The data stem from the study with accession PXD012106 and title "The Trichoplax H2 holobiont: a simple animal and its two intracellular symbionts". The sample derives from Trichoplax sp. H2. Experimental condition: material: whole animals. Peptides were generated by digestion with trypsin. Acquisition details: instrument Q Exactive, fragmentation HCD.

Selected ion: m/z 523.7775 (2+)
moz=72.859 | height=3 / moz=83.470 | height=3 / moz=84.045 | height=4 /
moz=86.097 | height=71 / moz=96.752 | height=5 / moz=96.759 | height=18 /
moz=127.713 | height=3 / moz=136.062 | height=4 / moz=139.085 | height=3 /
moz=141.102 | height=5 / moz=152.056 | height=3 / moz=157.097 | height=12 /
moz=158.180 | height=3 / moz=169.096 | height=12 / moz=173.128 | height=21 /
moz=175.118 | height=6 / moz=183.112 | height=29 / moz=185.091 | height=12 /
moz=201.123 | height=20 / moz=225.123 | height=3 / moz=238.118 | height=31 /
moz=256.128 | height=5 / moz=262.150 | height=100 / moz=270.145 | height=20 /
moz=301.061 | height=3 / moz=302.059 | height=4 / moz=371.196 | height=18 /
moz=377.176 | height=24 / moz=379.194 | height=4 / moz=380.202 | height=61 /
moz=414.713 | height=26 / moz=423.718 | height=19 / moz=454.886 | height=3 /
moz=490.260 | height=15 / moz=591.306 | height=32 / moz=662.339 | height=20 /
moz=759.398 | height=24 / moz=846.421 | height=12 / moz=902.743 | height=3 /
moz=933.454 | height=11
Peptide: SLSPASTIDR
Conf.: 98%
Modified residues: none
Molecular formula: C43H75N13O17
Precursor mass error: +0.1 ppm
Bond coverage: 5 of 9
Precursor neutral mass: 1045.540 Da
Residues the ladder does not order: S1-L2, S6-D9
Annotation: 175.118 -> y1; 591.306 -> y5; 662.339 -> y6; 759.398 -> y7; 380.202 -> y7^2+; 846.421 -> y8; 423.718 -> y8^2+; 201.123 -> b2; 371.196 -> y7-H2O^2+; 414.713 -> y8-H2O^2+; 183.112 -> b2-H2O; 270.145 -> b3-H2O; 173.128 -> a2; 141.102 -> internal PA-CO; 157.097 -> internal SP-CO; 169.096 -> internal PA; 185.091 -> internal SP; 238.118 -> internal SPA-H2O; 256.128 -> internal SPA; 86.097 -> Imm-L/I